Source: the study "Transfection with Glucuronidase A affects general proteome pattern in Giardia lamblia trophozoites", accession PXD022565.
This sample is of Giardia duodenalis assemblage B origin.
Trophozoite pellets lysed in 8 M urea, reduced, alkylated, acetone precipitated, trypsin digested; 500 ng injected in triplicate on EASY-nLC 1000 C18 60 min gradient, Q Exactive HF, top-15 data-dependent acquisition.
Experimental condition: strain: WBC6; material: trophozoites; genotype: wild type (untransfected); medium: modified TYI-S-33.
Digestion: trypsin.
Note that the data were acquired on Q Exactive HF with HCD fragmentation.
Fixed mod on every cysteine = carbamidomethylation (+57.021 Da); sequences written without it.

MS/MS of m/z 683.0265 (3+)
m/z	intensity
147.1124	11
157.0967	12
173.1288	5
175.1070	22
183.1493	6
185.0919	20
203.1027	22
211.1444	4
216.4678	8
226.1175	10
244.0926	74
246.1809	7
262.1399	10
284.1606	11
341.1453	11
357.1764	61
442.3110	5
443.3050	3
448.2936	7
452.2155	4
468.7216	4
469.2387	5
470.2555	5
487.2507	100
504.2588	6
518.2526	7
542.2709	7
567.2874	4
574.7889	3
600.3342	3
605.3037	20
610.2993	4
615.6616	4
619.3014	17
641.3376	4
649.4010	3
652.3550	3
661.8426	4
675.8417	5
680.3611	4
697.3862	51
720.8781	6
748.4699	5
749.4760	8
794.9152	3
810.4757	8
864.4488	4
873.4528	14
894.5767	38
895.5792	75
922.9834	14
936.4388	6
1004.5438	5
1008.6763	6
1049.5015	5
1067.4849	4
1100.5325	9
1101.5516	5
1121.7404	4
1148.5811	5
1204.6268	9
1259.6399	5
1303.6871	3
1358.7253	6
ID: TTVGTFHVAEGHLPIPQDK
Reliability: 99%
PTMs: none
Formula: C92H143N25O28
Error: +2.1 ppm
Explained intensity: 66%
Precursor neutral mass: 2046.058 Da
Ions assigned:
147.1124	11	y1
157.0967	12	internal-VG
173.1288	5	n/a
175.1070	22	a2
183.1493	6	internal-LP-CO
185.0919	20	b2-H2O
203.1027	22	b2
211.1444	4	internal-LP
216.4678	8	n/a
226.1175	10	internal-PQ
244.0926	74	internal-QD
246.1809	7	n/a
262.1399	10	y2
284.1606	11	b3-H2O
341.1453	11	internal-PQD
357.1764	61	internal-VAEG
442.3110	5	n/a
443.3050	3	n/a
448.2936	7	n/a
452.2155	4	n/a
468.7216	4	n/a
469.2387	5	y4-H2O
470.2555	5	n/a
487.2507	100	y4
504.2588	6	n/a
518.2526	7	n/a
542.2709	7	n/a
567.2874	4	n/a
574.7889	3	n/a
600.3342	3	y5
605.3037	20	n/a
610.2993	4	b12-H2O++
615.6616	4	y17+++
619.3014	17	b12++
641.3376	4	n/a
649.4010	3	n/a
652.3550	3	y12++
661.8426	4	n/a
675.8417	5	b13++
680.3611	4	y6-NH3
697.3862	51	y6
720.8781	6	y13++
748.4699	5	n/a
749.4760	8	n/a
794.9152	3	n/a
810.4757	8	y7
864.4488	4	y16-H2O++
873.4528	14	y16++
894.5767	38	n/a
895.5792	75	n/a
922.9834	14	y17++
936.4388	6	n/a
1004.5438	5	y9
1008.6763	6	n/a
1049.5015	5	n/a
1067.4849	4	n/a
1100.5325	9	b11
1101.5516	5	n/a
1121.7404	4	n/a
1148.5811	5	n/a
1204.6268	9	y11
1259.6399	5	n/a
1303.6871	3	y12
1358.7253	6	n/a